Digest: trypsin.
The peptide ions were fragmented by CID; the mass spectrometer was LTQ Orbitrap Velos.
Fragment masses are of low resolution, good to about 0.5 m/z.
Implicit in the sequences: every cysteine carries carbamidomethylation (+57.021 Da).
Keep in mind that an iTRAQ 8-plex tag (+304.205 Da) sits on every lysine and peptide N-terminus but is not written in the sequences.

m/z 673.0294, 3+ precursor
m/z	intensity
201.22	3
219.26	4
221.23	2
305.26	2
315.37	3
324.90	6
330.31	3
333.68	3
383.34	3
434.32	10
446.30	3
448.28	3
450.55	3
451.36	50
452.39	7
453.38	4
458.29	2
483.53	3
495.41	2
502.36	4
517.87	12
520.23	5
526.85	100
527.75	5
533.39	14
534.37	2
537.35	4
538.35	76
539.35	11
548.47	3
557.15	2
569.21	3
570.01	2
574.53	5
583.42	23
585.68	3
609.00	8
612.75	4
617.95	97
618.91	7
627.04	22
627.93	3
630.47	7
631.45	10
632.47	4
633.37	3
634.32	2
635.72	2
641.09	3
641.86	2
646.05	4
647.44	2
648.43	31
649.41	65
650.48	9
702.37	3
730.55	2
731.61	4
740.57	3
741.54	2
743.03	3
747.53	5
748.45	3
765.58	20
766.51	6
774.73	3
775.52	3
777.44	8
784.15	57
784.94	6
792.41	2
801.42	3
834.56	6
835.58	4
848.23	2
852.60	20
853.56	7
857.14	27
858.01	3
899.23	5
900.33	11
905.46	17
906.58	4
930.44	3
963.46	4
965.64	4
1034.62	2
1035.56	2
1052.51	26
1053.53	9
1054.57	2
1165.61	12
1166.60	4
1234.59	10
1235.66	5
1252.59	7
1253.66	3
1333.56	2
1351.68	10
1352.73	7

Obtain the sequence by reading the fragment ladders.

In neutral form, the 3+ precursor at m/z 673.0294 has a mass of 2016.066 Da.

y-ion ladder, read starting at the C-terminus, from H2O plus a proton (19.018):
y1 451.36: +432.34 = K(+304.21)
y2 538.35: +86.99 = S
y4 765.58: +227.23 = perhaps A + R, or L/I + N, or Q + V (order unknown)
y5 852.60: +87.02 = S
y6 965.64: +113.04 = L/I
Gap between the last y ion and the whole peptide (MH+): 1051.43 = a gap, not read here

b series | from N-terminus | start H+ (1.007):
b1 434.32: +433.31 = E with the terminal +304.21
b2 533.39: +99.07 = V
b3 648.43: +115.04 = D
b4 777.44: +129.01 = E
b5 905.46: +128.02 = Q
b6 1052.51: +147.05 = a mass that would fit F, or M(+15.99)
b7 1165.61: +113.10 = L/I
b8 1252.59: +86.98 = S
b9 1351.68: +99.09 = V
End of the b ladder to MH+ - H2O: 647.38 = a gap, not read here

From b 1351.68, y 538.35 and the neutral mass: 128.05 = Q

That gives EVDEQ{147.05}LSVQSK; these steps do not settle the rest. L stands for leucine or isoleucine, which have the same mass.

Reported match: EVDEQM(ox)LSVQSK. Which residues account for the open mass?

147.05 = M(ox) (calculated 147.035)
The whole peptide comes to 2016.066 Da, against 2016.066 measured.

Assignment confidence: very strong
Labelled peaks: 434.32 (b1), 451.36 (y1), 452.39 (y1 isotope), 483.53 (y6^2+), 517.87 (b6-H2O^2+), 526.85 (b6^2+), 533.39 (b2), 534.37 (b2 isotope), 538.35 (y2), 539.35 (y2 isotope), 583.42 (b7^2+), 617.95 (b8-H2O^2+), 627.04 (b8^2+), 648.43 (b3), 649.41 (y3-NH3), 650.48 (y3-NH3 isotope), 743.03 (y10^2+), 747.53 (y4-H2O), 765.58 (y4), 766.51 (y4 isotope), 777.44 (b4), 784.15 (b11^2+), 792.41 (y11^2+), 834.56 (y5-H2O), 852.60 (y5), 853.56 (y5 isotope), 905.46 (b5), 906.58 (b5 isotope), 965.64 (y6), 1052.51 (b6), 1053.53 (b6 isotope), 1165.61 (b7), 1166.60 (b7 isotope), 1234.59 (b8-H2O), 1252.59 (b8), 1253.66 (b8 isotope), 1351.68 (b9)